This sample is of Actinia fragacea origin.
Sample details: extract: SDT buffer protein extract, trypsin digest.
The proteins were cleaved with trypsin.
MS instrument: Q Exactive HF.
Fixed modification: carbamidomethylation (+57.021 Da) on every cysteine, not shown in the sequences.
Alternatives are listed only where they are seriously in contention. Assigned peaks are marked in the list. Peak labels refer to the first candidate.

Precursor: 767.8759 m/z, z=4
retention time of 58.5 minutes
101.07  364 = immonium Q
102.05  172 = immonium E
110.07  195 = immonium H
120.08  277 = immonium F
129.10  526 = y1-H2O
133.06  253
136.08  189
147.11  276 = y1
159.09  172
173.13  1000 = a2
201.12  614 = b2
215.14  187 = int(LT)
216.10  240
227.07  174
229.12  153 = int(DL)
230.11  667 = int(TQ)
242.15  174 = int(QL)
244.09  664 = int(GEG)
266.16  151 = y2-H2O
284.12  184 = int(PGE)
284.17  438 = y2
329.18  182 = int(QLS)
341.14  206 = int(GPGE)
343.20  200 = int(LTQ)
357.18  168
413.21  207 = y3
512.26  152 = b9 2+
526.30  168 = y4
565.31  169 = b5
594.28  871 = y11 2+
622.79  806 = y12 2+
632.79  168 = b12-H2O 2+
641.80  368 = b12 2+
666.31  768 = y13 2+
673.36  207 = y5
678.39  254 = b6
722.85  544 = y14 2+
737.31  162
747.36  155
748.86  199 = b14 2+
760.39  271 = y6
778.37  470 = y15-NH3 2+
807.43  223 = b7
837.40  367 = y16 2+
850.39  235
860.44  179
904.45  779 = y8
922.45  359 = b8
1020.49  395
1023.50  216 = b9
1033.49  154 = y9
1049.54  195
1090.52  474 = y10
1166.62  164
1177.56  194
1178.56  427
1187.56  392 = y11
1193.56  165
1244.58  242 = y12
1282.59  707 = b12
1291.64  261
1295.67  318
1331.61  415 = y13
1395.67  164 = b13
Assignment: SLINHIEDTGSDLTQLSGPGEGSSFIEHK
Confidence: 0.99
Modifications: none
Theoretical neutral mass: 3067.4734 Da
Precursor mass error: +0.3 ppm
Bonds covered: 22 of 28
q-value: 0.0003
Protein: Nesprin-1-like (LOC116308019, A0A6P8J3K3)
Neutral mass: 3067.474 Da